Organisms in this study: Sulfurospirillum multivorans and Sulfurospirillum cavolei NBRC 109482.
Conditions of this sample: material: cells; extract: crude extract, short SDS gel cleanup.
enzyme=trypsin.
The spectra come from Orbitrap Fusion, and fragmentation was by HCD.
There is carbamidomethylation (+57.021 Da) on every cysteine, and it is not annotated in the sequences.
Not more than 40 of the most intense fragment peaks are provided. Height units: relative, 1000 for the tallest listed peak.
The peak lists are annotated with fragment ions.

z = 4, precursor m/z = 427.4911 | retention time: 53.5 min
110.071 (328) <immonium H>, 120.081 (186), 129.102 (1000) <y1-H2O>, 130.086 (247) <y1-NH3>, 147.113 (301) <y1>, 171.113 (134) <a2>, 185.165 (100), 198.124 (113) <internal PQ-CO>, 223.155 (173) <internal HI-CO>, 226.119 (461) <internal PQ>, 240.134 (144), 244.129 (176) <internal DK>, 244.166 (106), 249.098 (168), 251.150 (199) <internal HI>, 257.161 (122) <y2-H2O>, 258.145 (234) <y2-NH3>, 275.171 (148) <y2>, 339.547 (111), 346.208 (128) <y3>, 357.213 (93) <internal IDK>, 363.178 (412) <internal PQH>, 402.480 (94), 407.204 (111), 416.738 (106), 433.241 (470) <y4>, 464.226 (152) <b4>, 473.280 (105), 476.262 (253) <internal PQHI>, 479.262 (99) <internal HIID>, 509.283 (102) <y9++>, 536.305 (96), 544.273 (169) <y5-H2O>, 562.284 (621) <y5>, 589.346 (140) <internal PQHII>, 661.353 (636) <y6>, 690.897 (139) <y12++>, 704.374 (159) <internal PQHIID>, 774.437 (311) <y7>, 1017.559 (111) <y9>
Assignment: TPQHIIDKLVESAQK (prob. 99%)
Mods: none
Molecular formula: C75H127N21O24
Error: -0.6 ppm